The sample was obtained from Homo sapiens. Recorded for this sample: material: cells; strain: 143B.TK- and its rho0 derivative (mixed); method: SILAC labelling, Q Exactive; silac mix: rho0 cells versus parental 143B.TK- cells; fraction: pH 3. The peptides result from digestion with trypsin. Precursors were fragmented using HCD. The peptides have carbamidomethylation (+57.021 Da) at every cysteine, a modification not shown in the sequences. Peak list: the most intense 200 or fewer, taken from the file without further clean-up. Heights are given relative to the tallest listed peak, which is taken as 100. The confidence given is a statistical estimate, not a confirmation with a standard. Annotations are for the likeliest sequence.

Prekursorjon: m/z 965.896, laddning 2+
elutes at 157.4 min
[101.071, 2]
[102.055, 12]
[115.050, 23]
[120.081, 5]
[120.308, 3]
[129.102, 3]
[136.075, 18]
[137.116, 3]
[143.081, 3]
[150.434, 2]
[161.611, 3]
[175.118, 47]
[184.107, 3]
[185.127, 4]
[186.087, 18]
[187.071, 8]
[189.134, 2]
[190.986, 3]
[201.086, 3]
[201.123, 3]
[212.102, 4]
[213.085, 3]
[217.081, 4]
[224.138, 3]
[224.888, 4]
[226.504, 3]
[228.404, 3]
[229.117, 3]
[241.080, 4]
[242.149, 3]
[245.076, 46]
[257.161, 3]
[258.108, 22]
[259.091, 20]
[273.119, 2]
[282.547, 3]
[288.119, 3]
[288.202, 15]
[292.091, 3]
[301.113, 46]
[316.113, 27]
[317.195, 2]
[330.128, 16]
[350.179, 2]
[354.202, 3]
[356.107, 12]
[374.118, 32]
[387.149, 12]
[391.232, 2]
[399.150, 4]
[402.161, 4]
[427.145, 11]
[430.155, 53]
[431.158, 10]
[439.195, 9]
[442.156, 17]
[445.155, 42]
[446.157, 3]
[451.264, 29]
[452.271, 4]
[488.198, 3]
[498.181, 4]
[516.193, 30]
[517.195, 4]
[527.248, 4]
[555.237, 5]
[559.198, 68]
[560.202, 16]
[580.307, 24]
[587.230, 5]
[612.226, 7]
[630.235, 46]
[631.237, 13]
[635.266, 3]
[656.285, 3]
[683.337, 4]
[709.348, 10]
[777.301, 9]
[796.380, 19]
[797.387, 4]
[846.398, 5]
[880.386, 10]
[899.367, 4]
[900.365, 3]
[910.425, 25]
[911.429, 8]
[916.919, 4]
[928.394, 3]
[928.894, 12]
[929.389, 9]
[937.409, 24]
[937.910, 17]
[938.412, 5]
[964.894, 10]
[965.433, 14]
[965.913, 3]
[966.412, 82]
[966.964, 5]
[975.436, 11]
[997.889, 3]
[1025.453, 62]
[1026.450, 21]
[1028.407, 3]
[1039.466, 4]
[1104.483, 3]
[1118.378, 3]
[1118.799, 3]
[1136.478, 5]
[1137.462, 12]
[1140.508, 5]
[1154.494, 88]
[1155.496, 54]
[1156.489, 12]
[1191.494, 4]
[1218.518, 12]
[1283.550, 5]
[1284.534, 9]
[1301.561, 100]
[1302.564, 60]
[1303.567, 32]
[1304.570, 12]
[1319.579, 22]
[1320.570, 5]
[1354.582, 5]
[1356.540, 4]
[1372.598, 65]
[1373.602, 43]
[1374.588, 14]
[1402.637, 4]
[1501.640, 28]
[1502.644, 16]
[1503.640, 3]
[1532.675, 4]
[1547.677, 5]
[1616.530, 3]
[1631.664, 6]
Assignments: y1 +R (175.118), y2 +I (288.202), y3 +Y (451.264), y4 +E (580.307), y5 +E (709.348), y6 +S (796.380), y7 +N (910.425), y8 +D (1025.453), y9 +E (1154.494), y10 +F (1301.561), y11 +A (1372.598), y12 +E (1501.640), b1 +[Carbamyl]-A (115.050), b2 +A (186.087), b3 +D (301.113), b4 +E (430.155), b5 +E (559.198), b6 +A (630.235), b7 +F (777.301), y9-H2O (1136.478), y9-NH3 (1137.462), y10-H2O (1283.550), y10-NH3 (1284.534), y11-H2O (1354.582), b6-H2O (612.226), b10-NH3 (1118.378), a3 (273.119), a4 (402.161), AD internal (187.071), EA internal (201.086), SE internal (217.081), EE-H2O internal (241.080), DE internal (245.076), EE internal (259.091), ADE internal (316.113), EEA internal (330.128), DEE-H2O internal (356.107), DEE internal (374.118), ADEE internal (445.155), imm E (102.055), imm F (120.081), imm Y (136.075), b4 isotope (431.158), ADEE internal isotope (446.157), y3 isotope (452.271), b5 isotope (560.202), b6 isotope (631.237), y6 isotope (797.387), y7 isotope (911.429), y8 isotope (1026.450), y9 isotope (1155.496), y9 2nd isotope (1156.489), y10 isotope (1302.564), y10 2nd isotope (1303.567), y10 3rd isotope (1304.570), y11 isotope (1373.602), y12 isotope (1502.644), y12 2nd isotope (1503.640)
ID: [Carbamyl]-AADEEAFEDNSEEYIR (0.99)
Modifications: carbamylation on the N-terminus | Chemical formula: C80H115N21O35 | Matched intensity: 72% | Protein match: Exportin-2 (CSE1L, P55060) | Protein's organism: Homo sapiens | Residues whose order the peaks leave open: none